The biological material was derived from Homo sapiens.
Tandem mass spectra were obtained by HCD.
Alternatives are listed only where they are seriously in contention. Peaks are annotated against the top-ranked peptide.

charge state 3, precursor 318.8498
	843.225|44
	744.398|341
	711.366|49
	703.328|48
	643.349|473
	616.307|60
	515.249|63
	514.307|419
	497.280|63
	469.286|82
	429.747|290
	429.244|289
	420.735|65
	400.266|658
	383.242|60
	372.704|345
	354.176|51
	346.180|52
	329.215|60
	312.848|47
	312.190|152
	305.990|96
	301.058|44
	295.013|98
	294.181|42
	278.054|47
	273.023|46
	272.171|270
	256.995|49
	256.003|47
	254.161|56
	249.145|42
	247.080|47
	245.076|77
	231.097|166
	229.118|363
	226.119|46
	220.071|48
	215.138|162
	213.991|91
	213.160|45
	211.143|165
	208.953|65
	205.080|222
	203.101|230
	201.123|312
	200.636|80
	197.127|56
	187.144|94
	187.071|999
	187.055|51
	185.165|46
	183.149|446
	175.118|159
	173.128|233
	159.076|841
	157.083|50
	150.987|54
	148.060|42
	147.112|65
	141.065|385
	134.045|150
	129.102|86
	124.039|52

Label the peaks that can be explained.
- y1 +K, 147.112
- y3 +PR, 400.266
- y3++, 200.636
- y4 +N, 514.307
- y5 +E, 643.349
- y6 +T, 744.398
- y6++, 372.704
- y7++ +L, 429.244
- b2 +PL, 211.143
- b3 +T, 312.190
- y1-H2O, 129.102
- y3-NH3, 383.242
- y4-NH3, 497.280
- y4-NH3++, 249.145
- b3-H2O, 294.181
- a2, 183.149
- parent-H2O+++, 312.848
- y7++ 13C, 429.747

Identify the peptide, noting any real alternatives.
PLTENPRK
Confidence in the match: 0.99
Alternative assignments: none found